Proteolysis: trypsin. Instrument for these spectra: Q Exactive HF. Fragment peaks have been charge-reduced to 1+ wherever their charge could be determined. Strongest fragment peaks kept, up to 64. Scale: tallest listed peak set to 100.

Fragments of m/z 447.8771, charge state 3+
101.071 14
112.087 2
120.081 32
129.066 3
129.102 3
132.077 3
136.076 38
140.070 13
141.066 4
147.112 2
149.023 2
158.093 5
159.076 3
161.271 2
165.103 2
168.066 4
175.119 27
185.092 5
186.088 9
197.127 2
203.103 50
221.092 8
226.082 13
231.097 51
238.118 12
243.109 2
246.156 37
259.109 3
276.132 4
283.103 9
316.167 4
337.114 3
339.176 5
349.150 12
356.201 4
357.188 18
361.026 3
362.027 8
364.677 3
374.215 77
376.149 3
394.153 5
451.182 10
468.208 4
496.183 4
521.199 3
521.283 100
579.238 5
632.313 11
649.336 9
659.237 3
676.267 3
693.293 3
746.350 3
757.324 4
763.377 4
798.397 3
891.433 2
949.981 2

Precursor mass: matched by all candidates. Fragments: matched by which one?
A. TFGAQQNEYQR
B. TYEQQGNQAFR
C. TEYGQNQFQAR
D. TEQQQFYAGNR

C: TEYGQNQFQAR.

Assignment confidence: firm, 99%
Matched peaks: 101.071 Q immonium | 112.087 R-NH3 immonium | 120.081 F immonium | 136.076 Y immonium | 158.093 y1-NH3 | 175.119 y1 | 186.088 int. GQ | 203.103 a2 | 221.092 int. YG | 231.097 b2 | 243.109 int. QN | 246.156 y2 | 276.132 int. QF | 349.150 int. YGQ | 356.201 y3-H2O | 357.188 y3-NH3 | 374.215 y3 | 376.149 b3-H2O | 394.153 b3 | 451.182 b4 | 521.283 y4 | 579.238 b5 | 632.313 y5-NH3 | 649.336 y5 | 676.267 b6-NH3 | 693.293 b6 | 746.350 y6-NH3 | 763.377 y6 | 891.433 y7